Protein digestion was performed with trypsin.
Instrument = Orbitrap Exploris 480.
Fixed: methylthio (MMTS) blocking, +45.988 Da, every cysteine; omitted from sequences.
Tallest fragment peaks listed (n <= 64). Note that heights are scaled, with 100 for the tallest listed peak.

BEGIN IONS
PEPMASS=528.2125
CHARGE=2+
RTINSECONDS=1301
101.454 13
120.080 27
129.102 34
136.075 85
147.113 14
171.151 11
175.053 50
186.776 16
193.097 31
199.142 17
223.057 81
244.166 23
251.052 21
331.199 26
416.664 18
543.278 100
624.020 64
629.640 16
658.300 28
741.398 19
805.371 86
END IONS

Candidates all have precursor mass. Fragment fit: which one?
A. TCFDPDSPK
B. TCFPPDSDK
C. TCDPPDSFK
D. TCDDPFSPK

TCFDPDSPK, labeled A. Matching b and y ions: 7 for A, 4 for B, 3 for C and 5 for D.

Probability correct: 0.99
Fragment assignments:
immonium F	120.080
y1-H2O	129.102
y1	147.113
a2	223.057
y2	244.166
b2	251.052
y3	331.199
y5	543.278
y6	658.300
y7	805.371